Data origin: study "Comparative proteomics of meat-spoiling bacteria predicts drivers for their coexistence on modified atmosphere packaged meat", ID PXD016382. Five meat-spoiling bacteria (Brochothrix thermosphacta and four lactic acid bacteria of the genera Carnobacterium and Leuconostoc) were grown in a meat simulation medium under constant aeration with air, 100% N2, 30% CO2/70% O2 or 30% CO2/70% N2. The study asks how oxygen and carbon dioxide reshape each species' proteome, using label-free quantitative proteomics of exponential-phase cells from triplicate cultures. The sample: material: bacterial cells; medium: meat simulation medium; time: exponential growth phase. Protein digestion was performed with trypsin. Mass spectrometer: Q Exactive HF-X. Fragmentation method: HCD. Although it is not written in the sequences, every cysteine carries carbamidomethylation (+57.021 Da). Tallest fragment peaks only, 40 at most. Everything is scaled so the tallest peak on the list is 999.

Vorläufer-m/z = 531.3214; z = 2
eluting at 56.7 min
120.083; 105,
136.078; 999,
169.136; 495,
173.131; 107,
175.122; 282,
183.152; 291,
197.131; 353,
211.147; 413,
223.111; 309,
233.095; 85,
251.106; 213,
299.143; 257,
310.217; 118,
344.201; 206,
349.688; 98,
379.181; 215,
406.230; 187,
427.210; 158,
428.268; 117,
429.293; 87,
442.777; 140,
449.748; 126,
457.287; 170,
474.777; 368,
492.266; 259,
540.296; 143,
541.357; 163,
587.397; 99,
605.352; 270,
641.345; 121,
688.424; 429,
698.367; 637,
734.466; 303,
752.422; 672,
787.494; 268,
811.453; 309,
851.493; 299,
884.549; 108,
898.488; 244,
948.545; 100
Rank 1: LPVFLLGM[Oxidation]R
Confidence: 0.99
Elemental formula: C50H84N12O11S
Mass error: +16.9 ppm
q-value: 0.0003
Identified fragments:
120.083  imm F
175.122  y1
183.152  a2
211.147  b2
310.217  b3
344.201  internal PVF
379.181  y3
428.268  y4-CH4SO
429.293  a4
442.777  y8-CH4SO²⁺
457.287  b4
474.777  y8²⁺
492.266  y4
541.357  y5-CH4SO
605.352  y5
688.424  y6-CH4SO
752.422  y6
787.494  y7-CH4SO
851.493  y7
884.549  y8-CH4SO
948.545  y8